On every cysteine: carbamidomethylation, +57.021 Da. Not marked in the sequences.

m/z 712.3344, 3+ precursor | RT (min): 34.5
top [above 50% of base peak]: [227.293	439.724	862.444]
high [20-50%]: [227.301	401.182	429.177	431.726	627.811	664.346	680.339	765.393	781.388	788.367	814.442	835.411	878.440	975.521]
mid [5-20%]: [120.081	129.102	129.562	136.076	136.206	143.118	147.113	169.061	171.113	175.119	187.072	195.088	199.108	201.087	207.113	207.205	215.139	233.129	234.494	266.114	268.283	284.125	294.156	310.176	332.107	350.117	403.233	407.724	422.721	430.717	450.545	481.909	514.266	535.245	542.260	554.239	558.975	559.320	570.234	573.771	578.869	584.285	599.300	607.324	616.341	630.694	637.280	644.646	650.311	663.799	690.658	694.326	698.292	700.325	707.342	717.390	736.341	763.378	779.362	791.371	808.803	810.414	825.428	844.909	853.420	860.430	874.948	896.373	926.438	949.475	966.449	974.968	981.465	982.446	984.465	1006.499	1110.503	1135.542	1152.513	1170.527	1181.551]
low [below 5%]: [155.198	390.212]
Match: EGPYIGHVM[+15.9949]EGSPTGTTVMR (65%); or EGPYIGHVMEGSPTGTTVM[+15.9949]R (35%)
Too few site-determining ions to place the modification firmly.
Species: Homo sapiens
Interpreted peaks, assuming the first:
imm Y	136.076
b2-H2O	169.061
y1	175.119
b2	187.072
b3-H2O	266.114
b3	284.125
int. GHV	294.156
y8-H2O^2+	422.721
b4-H2O	429.177
y8^2+	431.726
b5-H2O	542.260
y5	607.324
b12^2+	637.280
y18^3+	650.311
y6	664.346
y7	765.393
y15-H2O^2+	779.362
y15^2+	788.367
a8	825.428
b8-H2O	835.411
y16^2+	844.909
b8	853.420
y8	862.444
y17^2+	926.438
y9	949.475
y18-NH3^2+	966.449
y18^2+	974.968
b9-H2O	982.446
y10	1006.499
y11	1135.542

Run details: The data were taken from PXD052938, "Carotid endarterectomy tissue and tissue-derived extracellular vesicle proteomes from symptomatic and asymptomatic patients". Source organism: Homo sapiens. Enzymatic digestion was performed using trypsin. Fragmentation by HCD; spectra measured on Orbitrap Exploris 480.